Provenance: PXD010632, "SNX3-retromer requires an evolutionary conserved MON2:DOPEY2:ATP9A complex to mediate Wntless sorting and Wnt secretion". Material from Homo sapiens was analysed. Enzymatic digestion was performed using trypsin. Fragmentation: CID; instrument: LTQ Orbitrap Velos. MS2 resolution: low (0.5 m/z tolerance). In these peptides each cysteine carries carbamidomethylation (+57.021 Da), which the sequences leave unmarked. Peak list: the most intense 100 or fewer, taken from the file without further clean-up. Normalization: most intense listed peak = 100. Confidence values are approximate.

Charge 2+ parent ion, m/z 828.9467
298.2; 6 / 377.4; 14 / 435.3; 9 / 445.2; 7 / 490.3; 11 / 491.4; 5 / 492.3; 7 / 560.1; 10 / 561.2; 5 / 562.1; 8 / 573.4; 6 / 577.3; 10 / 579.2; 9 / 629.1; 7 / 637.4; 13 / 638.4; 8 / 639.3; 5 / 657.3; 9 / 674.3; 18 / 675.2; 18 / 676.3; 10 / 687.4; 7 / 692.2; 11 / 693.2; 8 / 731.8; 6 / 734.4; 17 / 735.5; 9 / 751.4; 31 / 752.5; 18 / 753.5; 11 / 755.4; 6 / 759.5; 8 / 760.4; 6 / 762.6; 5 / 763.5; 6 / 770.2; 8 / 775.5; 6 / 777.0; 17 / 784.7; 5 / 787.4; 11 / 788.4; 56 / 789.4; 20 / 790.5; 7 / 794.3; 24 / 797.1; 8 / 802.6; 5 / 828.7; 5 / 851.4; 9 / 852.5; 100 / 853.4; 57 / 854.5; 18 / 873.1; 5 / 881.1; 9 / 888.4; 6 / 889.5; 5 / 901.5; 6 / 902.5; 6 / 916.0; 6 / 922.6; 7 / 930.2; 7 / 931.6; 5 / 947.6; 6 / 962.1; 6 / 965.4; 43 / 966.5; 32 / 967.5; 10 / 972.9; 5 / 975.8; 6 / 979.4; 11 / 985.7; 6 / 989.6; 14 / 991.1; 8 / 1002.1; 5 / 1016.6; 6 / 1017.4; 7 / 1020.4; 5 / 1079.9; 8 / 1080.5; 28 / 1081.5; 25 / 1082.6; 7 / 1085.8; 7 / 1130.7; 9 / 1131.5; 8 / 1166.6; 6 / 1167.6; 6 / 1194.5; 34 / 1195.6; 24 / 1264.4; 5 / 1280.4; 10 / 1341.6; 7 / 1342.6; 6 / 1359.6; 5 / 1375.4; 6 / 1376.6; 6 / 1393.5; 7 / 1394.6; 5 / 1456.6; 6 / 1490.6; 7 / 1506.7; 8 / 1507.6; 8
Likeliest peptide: LSDFNDITNM(+15.99)LLLK(+4.03), 0.99
Chemical formula: C73H117[2H]4N17O24S
Theoretical neutral mass: 1655.8742 Da
Precursor mass error: +2.8 ppm
Bonds covered: 12 of 13
From protein: DNA-dependent protein kinase catalytic subunit (PRKDC, P78527)
Protein positions: 3656-3669
Organism: Homo sapiens
What each peak is: 298.2 is b3-H2O+; 377.4 is y3+; 445.2 is b4-H2O+; 490.3 is y4+; 491.4 is y4+ iso1; 560.1 is b5-NH3+; 577.3 is b5+; 637.4 is y5+; 674.3 is b6-H2O+; 675.2 is b6-NH3+; 676.3 is b6-NH3+ iso1; 692.2 is b6+; 734.4 is y6-NH3+; 735.5 is y6-NH3+ iso1; 751.4 is y6+; 752.5 is y6+ iso1; 787.4 is b7-H2O+; 852.5 is y7+; 853.4 is y7+ iso1; 888.4 is b8-H2O+; 947.6 is y8-H2O+; 965.4 is y8+; 966.5 is y8+ iso1; 1020.4 is b9+; 1080.5 is y9+; 1194.5 is y10+; 1195.6 is y10+ iso1; 1280.4 is b11+; 1341.6 is y11+; 1342.6 is y11+ iso1; 1393.5 is b12+; 1394.6 is b12+ iso1; 1456.6 is y12+; 1506.7 is b13+; 1507.6 is b13+ iso1